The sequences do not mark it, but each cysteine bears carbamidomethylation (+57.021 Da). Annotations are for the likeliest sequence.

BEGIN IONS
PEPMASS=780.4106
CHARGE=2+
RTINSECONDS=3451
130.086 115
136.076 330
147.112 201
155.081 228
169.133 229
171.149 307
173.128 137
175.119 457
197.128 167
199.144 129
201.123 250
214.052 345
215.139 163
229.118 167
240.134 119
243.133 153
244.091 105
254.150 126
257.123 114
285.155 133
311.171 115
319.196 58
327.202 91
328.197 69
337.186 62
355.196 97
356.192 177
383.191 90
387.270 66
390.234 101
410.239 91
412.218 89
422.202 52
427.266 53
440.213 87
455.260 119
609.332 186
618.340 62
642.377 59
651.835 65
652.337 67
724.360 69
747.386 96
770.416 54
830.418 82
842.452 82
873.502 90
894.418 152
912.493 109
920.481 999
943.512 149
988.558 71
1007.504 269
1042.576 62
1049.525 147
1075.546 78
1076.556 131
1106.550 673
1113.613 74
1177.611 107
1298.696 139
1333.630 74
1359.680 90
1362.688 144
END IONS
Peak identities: [(175.12, "y1 +R"), (609.33, "y5"), (724.36, "y6 +D"), (412.22, "y7^2 +V"), (920.48, "y8 +P"), (1049.53, "y9 +E"), (1106.55, "y10 +G"), (651.84, "y12^2 +PV"), (1359.68, "y13 +G"), (201.12, "b2 +VT"), (355.20, "b4 +GP"), (240.13, "b3-H2O"), (337.19, "b4-H2O"), (173.13, "a2"), (327.20, "a4"), (254.15, "int GPV"), (311.17, "int GPVG"), (383.19, "int PVGE"), (136.08, "Imm-Y"), (652.34, "y12^2 M+1")]
Best candidate: VTGPVGEPVDSYLAR
Probability correct: 99%
Could also be: none
Chemical formula: C69H110N18O23
Error: +4.8 ppm
Explained intensity: 44%
Bonds covered: 10 of 14

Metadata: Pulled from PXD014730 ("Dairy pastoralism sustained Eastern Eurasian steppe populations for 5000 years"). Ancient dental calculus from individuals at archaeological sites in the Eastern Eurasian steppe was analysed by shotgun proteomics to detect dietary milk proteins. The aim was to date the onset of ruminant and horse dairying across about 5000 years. Sample details: organism: Homo sapiens (ancient); material: dental calculus; extract: demineralized, SP3 protein extraction. Digest: trypsin. Acquired on Q Exactive.